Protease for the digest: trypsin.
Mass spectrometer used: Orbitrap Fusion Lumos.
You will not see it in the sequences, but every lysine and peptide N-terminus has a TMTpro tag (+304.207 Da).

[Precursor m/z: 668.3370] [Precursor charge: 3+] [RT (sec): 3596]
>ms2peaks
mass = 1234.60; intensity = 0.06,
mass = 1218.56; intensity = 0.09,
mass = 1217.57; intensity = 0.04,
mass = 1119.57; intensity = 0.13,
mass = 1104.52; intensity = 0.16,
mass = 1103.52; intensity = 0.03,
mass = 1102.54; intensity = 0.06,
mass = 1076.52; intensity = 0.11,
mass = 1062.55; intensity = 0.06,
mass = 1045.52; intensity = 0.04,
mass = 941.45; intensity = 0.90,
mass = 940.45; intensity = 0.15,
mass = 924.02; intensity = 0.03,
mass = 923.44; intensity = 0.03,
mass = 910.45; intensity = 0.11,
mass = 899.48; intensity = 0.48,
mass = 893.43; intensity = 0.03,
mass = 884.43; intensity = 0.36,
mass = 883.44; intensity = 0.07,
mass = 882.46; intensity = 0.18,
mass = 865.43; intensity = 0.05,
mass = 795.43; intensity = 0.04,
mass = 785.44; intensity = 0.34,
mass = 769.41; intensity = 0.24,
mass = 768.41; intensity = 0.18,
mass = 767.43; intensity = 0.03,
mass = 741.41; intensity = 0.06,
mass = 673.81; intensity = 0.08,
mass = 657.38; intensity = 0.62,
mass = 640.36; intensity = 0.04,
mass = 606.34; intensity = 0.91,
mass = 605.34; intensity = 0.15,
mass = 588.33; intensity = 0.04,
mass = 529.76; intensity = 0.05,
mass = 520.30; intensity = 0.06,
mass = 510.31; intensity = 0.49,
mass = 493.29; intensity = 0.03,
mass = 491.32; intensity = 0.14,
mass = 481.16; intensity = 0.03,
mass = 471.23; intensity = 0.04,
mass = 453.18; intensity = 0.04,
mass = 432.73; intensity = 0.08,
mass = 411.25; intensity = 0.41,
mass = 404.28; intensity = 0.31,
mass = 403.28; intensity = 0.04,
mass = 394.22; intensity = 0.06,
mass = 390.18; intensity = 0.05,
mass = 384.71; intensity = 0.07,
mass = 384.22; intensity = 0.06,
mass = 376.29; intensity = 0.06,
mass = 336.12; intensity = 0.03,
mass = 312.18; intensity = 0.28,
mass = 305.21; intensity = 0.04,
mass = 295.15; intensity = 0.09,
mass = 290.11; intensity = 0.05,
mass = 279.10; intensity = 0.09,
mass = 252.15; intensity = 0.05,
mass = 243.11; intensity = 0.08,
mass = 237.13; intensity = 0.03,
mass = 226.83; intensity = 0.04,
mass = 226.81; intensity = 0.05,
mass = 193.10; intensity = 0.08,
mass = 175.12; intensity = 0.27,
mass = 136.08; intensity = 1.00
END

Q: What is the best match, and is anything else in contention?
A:
- VSDYDGYNQFVVHR: 99%

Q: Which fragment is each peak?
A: 136.08 is Y immonium | 175.12 is y1 | 237.13 is internal-VH | 243.11 is internal-NQ | 279.10 is internal-DY | 295.15 is y2-17 | 305.21 is tag ion | 312.18 is y2 | 336.12 is internal-YDG | 376.29 is a1 | 384.71 is y6-17^2 | 390.18 is internal-NQF | 394.22 is y3-17 | 404.28 is b1 | 411.25 is y3 | 481.16 is internal-SDYD | 491.32 is b2 | 493.29 is y4-17 | 510.31 is y4 | 588.33 is b3-18 | 606.34 is b3 | 640.36 is y5-17 | 657.38 is y5 | 741.41 is a4 | 768.41 is y6-17 | 769.41 is b4 | 785.44 is y6 | 882.46 is y7-17 | 884.43 is b5 | 899.48 is y7 | 923.44 is b6-18 | 941.45 is b6 | 1045.52 is y8-17 | 1062.55 is y8 | 1076.52 is a7 | 1102.54 is y9-17 | 1104.52 is b7 | 1119.57 is y9 | 1217.57 is y10-17 | 1218.56 is b8 | 1234.60 is y10

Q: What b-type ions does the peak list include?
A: b1, b2, b3, b4, b5, b6, b7 and b8.